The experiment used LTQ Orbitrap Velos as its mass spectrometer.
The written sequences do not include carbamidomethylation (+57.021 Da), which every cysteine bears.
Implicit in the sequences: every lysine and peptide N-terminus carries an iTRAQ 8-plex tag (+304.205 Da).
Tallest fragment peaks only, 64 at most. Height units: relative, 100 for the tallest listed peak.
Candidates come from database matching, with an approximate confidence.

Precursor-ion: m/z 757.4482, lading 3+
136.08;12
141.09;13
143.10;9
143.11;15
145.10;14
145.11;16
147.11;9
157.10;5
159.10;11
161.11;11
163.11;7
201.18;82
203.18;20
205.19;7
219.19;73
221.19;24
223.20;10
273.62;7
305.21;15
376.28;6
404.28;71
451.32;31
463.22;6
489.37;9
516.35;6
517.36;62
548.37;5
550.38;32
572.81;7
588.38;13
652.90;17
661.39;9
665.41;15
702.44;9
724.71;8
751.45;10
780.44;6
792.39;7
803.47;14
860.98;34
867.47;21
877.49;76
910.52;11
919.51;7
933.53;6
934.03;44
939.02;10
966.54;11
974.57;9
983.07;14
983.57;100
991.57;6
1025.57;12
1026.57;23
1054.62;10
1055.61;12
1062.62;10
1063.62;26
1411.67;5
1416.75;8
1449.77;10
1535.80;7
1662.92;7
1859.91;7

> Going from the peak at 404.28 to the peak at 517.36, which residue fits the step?
The residue matching the gap of 113.08 is leucine or isoleucine (L/I), residue mass 113.08.

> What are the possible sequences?
VLPKEEVSDDVK - high, 99%

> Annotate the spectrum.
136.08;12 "?"
141.09;13 "?"
143.10;9 "?"
143.11;15 "?"
145.10;14 "?"
145.11;16 "?"
147.11;9 "?"
157.10;5 "?"
159.10;11 "?"
161.11;11 "?"
163.11;7 "?"
201.18;82 "?"
203.18;20 "?"
205.19;7 "?"
219.19;73 "?"
221.19;24 "?"
223.20;10 "?"
273.62;7 "?"
305.21;15 "intact tag"
376.28;6 "a1"
404.28;71 "b1"
451.32;31 "y1"
463.22;6 "?"
489.37;9 "a2"
516.35;6 "?"
517.36;62 "b2"
548.37;5 "?"
550.38;32 "y2"
572.81;7 "?"
588.38;13 "b5(2+)"
652.90;17 "b6(2+)"
661.39;9 "?"
665.41;15 "y3"
702.44;9 "b7(2+)"
724.71;8 "?"
751.45;10 "precursor-18(3+)"
780.44;6 "y4"
792.39;7 "?"
803.47;14 "b9(2+)"
860.98;34 "b10(2+)"
867.47;21 "y5"
877.49;76 "y10(2+)"
910.52;11 "b11(2+)"
919.51;7 "?"
933.53;6 "?"
934.03;44 "y11(2+)"
939.02;10 "?"
966.54;11 "y6"
974.57;9 "?"
983.07;14 "?"
983.57;100 "?"
991.57;6 "?"
1025.57;12 "?"
1026.57;23 "?"
1054.62;10 "?"
1055.61;12 "?"
1062.62;10 "?"
1063.62;26 "?"
1411.67;5 "?"
1416.75;8 "?"
1449.77;10 "?"
1535.80;7 "?"
1662.92;7 "?"
1859.91;7 "?"

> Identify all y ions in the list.
y1, y2, y3, y4, y5, y6, y10 and y11.

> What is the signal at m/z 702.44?
m/z 702.44 corresponds to b7(2+), i.e. the first 7 residues (VLPKEEV), charge 2+.

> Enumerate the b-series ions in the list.
b1, b2, b5, b6, b7, b9, b10 and b11.